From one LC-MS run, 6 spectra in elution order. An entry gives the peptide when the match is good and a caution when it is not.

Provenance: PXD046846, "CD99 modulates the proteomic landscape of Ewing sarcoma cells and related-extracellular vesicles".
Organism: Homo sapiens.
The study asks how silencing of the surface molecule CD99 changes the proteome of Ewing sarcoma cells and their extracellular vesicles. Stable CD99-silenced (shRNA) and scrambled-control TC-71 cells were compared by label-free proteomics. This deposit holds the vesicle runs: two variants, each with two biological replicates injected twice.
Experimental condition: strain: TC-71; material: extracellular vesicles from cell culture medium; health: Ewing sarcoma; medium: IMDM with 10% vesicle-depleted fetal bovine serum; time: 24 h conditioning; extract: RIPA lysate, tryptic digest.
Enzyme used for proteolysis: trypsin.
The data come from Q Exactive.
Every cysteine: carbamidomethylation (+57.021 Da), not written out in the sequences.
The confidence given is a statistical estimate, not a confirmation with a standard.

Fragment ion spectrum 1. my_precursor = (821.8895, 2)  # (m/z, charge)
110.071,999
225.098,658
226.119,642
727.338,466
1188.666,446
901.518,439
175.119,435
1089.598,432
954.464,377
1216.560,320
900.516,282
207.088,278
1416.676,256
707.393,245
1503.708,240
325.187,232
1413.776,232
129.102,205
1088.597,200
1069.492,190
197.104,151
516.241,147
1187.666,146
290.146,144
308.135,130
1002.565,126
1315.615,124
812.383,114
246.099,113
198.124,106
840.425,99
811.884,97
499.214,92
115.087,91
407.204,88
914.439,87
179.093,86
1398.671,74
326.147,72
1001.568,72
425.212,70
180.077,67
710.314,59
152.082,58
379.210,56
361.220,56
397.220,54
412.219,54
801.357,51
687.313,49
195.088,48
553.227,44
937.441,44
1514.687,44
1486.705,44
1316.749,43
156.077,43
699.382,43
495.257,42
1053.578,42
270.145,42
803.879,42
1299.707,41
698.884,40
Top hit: none found
Seems to contain ions of: HSTVFDNLPNPEDR, charge 2, m/z 820.89; its peaks: y(1) 175.12, b(2) 225.10, y(2) 290.15, b(3) 326.15, b(4) 425.21, y(4) 516.24, b(6) 687.31, y(6) 727.34, b(7) 801.36, y(7) 840.43, b(8) 914.44, y(8) 954.46, y(9) 1069.49, y(10) 1216.56, y(12) 1416.68, y(13) 1503.71

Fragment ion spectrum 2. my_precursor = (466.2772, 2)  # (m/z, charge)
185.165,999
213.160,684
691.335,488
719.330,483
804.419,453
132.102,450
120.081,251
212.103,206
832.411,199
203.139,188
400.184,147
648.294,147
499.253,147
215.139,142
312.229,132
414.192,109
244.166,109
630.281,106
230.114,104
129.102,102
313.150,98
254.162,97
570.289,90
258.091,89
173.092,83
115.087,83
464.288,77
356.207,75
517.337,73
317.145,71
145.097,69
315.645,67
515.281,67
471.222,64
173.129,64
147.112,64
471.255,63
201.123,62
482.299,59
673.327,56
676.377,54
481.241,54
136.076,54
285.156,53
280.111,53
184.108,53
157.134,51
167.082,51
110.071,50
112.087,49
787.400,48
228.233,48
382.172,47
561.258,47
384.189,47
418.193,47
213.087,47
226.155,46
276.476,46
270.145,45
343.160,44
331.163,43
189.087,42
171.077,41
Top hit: no confident match

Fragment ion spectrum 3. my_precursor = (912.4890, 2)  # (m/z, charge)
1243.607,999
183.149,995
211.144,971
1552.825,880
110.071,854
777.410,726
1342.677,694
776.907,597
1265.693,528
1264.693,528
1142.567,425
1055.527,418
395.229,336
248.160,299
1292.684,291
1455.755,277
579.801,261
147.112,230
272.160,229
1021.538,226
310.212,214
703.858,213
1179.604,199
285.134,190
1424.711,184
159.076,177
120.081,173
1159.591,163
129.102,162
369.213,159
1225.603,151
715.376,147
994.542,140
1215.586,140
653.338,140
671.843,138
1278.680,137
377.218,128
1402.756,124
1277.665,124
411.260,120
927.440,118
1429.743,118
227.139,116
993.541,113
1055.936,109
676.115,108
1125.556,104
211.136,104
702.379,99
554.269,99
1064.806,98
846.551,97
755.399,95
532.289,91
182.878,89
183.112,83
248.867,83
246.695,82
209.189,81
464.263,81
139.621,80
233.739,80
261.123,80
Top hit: unassigned

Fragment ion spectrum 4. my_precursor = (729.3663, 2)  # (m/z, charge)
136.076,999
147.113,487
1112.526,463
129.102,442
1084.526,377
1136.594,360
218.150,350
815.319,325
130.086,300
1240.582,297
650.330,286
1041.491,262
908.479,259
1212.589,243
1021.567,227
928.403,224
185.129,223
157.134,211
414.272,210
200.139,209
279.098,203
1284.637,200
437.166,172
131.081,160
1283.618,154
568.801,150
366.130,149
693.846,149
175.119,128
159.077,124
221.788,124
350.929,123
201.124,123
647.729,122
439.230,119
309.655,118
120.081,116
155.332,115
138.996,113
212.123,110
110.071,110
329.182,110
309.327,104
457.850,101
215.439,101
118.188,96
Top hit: unknown

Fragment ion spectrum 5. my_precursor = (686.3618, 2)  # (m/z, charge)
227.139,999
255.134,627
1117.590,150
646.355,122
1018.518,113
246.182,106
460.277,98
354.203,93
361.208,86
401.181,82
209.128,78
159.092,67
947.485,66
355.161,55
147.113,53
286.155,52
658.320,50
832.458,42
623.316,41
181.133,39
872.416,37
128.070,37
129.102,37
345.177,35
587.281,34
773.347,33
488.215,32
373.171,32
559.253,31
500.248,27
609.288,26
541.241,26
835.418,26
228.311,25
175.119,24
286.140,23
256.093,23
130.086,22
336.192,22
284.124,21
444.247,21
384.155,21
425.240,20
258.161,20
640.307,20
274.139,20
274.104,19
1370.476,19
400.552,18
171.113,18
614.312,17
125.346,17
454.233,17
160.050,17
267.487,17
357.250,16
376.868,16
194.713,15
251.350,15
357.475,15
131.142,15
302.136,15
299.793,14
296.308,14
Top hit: unidentified

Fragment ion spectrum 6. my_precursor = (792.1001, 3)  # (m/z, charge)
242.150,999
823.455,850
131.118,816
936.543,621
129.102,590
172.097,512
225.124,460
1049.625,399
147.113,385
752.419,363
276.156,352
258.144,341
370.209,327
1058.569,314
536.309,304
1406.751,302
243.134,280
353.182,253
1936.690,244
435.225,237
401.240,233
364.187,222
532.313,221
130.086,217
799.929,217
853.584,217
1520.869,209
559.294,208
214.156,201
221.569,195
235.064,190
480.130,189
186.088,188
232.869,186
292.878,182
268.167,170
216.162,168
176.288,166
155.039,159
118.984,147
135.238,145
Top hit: unknown